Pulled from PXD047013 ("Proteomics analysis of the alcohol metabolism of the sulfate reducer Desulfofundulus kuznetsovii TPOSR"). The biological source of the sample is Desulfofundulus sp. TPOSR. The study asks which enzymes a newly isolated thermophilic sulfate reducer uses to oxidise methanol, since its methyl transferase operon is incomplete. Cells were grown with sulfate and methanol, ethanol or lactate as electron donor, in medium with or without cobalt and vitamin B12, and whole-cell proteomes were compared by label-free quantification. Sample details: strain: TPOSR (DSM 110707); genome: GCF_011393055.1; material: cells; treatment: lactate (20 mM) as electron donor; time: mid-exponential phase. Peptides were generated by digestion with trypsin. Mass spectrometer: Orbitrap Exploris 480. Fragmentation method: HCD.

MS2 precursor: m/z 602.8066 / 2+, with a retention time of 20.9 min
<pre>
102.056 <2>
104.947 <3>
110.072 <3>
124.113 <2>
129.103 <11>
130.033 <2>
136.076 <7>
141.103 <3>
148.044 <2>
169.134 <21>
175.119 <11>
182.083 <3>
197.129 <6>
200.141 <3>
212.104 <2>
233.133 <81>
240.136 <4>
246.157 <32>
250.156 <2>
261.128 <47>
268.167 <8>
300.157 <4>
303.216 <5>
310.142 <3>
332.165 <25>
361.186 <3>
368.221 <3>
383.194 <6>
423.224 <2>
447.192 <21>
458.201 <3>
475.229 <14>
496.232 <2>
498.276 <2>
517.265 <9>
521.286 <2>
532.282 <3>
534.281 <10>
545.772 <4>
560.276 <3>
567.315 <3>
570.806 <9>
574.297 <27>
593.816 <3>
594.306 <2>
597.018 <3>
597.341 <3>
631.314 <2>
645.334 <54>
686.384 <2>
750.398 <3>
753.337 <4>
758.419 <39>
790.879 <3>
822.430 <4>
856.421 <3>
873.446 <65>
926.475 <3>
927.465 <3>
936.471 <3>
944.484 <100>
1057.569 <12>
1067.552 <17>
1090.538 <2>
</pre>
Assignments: 175.119 -> y1; 246.157 -> y2; 361.186 -> y3; 475.229 -> y4; 574.297 -> y5; 645.334 -> y6; 758.419 -> y7; 873.446 -> y8; 944.484 -> y9; 1057.569 -> y10; 261.128 -> b2; 332.165 -> b3; 447.192 -> b4; 560.276 -> b5; 631.314 -> b6; 458.201 -> y4-NH3; 856.421 -> y8-NH3; 926.475 -> y9-H2O; 927.465 -> y9-NH3; 197.129 -> b2-CH4SO; 268.167 -> b3-CH4SO; 383.194 -> b4-CH4SO; 567.315 -> b6-CH4SO; 233.133 -> a2; 532.282 -> a5; 570.806 -> prec-CH4SO++; 300.157 -> int. LAD
Putative peptide: M(+15.99)LADLAVNDAR
Certainty: very strong
Other contenders: none
Modifications: oxidation on M1
Matched intensity: 78%
Backbone bonds with an ion: 10 of 10
Source protein: Large ribosomal subunit protein bL20 (rplT, A0A1M6F744)
Location: 94-104
Precursor neutral mass: 1203.599 Da
Order not shown by the fragments: none